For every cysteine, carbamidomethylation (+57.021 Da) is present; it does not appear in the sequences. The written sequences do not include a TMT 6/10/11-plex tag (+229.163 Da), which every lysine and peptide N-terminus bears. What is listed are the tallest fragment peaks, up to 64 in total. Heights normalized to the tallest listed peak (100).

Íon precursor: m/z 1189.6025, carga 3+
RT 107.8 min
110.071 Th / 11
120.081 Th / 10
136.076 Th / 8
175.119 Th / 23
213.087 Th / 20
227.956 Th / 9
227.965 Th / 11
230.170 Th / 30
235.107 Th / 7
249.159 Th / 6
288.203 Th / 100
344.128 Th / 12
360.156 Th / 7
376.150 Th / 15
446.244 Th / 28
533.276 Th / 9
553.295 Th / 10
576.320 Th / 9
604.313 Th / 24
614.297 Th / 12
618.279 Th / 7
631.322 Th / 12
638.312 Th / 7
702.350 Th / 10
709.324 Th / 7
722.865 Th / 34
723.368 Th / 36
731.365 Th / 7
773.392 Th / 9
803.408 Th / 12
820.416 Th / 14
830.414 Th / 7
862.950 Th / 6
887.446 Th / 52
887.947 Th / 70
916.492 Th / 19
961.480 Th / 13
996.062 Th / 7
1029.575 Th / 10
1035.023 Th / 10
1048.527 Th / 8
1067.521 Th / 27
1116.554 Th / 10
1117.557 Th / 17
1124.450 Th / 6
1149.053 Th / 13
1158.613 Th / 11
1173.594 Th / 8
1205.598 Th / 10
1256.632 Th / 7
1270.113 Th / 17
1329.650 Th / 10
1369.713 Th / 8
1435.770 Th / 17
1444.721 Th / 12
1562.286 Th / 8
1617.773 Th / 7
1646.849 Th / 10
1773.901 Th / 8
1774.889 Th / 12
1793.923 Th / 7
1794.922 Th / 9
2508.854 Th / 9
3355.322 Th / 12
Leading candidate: TDSAPFREPVDTIDFPDYLEIIATPMDLR (0.99)
PTMs: only the fixed ones
Molecular formula: C158[13C]4H249N36[15N]O51S
Monoisotopic mass: 3565.7853 Da
Share of listed intensity explained: 65%
Taxon: Drosophila melanogaster
Order not shown by the fragments: T1-D2, P5-D11, I13-D14, P16-L19, A23-T24, P25-D27
Annotated peaks: [(120.081, "Imm-F"), (136.076, "Imm-Y"), (175.119, "y_1+"), (213.087, "internal-PD"), (230.170, "intact tag"), (288.203, "y_2+"), (344.128, "internal-PMD"), (360.156, "internal-DFP"), (376.150, "internal-PDY"), (446.244, "b_2+"), (533.276, "b_3+"), (576.320, "a_4+"), (604.313, "b_4+"), (614.297, "y_5-NH3+"), (618.279, "internal-PDYLE"), (631.322, "y_5+"), (722.865, "b_11++"), (723.368, "b_11++ isotope"), (731.365, "internal-PDYLEI"), (773.392, "b_12++"), (803.408, "y_7+"), (887.446, "b_14++"), (887.947, "b_14++ isotope"), (916.492, "y_8+"), (1029.575, "y_9+"), (1116.554, "b_8-NH3+"), (1158.613, "y_10+"), (1444.721, "b_11+"), (1646.849, "y_14+"), (1793.923, "y_15+"), (1794.922, "y_15+ isotope")]

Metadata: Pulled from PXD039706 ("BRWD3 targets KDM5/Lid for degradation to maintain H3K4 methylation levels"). Sample species: Drosophila melanogaster. Conditions of this sample: material: embryos; time: 18-24 h after egg laying; extract: anti-HA immunoprecipitation; mixed conditions: BRWD3-HA IP and Oregon-R control IP, 3 replicates each. Digestion: trypsin. Data were collected with HCD fragmentation on Orbitrap Fusion.